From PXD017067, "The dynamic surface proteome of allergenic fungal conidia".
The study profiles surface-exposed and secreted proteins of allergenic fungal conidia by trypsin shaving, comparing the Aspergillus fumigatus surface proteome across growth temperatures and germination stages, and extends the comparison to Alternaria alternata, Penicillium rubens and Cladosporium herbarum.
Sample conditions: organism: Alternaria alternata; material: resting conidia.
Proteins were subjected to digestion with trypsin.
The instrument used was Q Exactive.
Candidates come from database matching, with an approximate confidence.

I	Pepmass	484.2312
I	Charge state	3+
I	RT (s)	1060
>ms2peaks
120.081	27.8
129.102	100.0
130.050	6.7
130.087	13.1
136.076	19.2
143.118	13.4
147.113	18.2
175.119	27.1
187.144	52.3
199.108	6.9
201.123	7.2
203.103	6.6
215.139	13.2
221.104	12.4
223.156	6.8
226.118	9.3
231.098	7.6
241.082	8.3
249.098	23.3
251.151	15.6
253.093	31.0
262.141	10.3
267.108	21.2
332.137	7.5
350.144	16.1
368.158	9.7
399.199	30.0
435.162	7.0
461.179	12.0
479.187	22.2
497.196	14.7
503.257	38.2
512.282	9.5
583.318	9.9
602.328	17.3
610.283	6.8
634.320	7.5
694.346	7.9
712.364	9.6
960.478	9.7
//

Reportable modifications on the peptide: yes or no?
Negative.

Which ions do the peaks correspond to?
mz,ion
147.113,y1 +K
262.141,y2 +D
399.199,y3 +H
512.282,y4 +L
583.318,y5 +A
712.364,y6 +E
267.108,b2 +EH
368.158,b3 +T
497.196,b4 +E
610.283,b5 +I
129.102,y1-H2O
130.087,y1-NH3
694.346,y6-H2O
249.098,b2-H2O
350.144,b3-H2O
479.187,b4-H2O

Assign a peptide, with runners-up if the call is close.
EHTEIEEALHDK (confidence 0.99)

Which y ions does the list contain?
y1, y2, y3, y4, y5 and y6.

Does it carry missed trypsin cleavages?
No site was missed.

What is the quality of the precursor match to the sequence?
The calculated m/z equals 484.2318; accordingly, the error equals -1.3 ppm.